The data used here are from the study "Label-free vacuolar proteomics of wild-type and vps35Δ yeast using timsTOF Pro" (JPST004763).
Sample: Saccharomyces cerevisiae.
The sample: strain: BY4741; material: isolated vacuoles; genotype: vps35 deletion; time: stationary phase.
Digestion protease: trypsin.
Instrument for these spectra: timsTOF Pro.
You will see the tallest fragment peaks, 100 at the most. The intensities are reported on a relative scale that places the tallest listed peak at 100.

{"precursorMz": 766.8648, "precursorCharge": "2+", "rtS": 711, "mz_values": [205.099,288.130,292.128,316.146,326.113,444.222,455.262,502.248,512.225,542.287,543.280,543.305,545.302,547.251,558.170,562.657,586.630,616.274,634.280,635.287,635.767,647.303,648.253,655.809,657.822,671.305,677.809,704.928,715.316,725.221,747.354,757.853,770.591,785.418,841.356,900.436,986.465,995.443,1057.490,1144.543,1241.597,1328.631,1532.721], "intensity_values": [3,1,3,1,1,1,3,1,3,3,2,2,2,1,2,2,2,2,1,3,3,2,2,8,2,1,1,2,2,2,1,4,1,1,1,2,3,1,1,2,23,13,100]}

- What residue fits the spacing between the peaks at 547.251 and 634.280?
  A gap of 87.029 fits serine (S), residue mass 87.032.

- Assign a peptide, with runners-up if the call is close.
  FGSPSASDIESPNPK
Certainty: 0.99
Other possibilities: none

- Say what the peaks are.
  205.099 b2, 292.128 b3, 455.262 y4, 542.287 y5, 547.251 b6, 616.274 b7-H2O, 634.280 b7, 655.809 y13-H2O++, 757.853 precursor-H2O++, 986.465 y9, 1144.543 y11, 1241.597 y12, 1328.631 y13, 1532.721 precursor

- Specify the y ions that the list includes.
  y4, y5, y9, y11, y12 and y13.

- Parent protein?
  Regulator of V-ATPase in vacuolar membrane protein 1 (RAV1, P47104), residues 1242 to 1256.